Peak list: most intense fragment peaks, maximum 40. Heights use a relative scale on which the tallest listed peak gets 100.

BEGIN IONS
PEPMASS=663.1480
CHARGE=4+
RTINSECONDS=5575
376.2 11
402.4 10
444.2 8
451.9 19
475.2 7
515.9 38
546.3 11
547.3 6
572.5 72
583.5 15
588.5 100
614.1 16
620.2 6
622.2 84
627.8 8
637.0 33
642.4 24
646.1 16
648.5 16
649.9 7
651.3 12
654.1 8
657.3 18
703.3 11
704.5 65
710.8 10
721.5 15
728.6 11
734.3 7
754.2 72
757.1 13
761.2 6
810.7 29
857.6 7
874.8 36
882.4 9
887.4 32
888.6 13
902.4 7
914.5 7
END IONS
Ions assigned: 376.2 -> y1, 887.4 -> y6, 444.2 -> y6++, 704.5 -> y8++, 754.2 -> y9++, 810.7 -> y10++, 874.8 -> y11++, 583.5 -> y11+++, 620.2 -> b4, 734.3 -> b6, 402.4 -> b7++, 902.4 -> b8, 451.9 -> b8++, 515.9 -> b9++, 572.5 -> b10++, 622.2 -> b11++, 703.3 -> b12++, 882.4 -> b13++, 588.5 -> b13+++, 654.1 -> b15+++, 888.6 -> y6 isotope
Candidates, best first: {"[+229.1629]-HVPGGGS[-18.0106]VQIVYK[+229.1629]PVDLSK[+229.1629]": "85%", "another sequence or form": "15%"}
Mods: a TMT 6/10/11-plex tag on the N-terminus, dehydration on S7, a TMT 6/10/11-plex tag on K13 and a TMT 6/10/11-plex tag on K19; Elemental formula: C114[13C]12H204N27[15N]3O31; Precursor error: +0.2 ppm; Matched intensity: 73%; Backbone bonds with an ion: 11 of 18; Protein's organism: Mus musculus; Measured neutral mass: 2648.563 Da

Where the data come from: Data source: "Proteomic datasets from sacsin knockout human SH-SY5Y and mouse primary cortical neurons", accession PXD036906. The sample was taken from Mus musculus. Cleavage enzyme: trypsin. Acquired with CID fragmentation. Expect fragment mass errors of up to 0.5 m/z.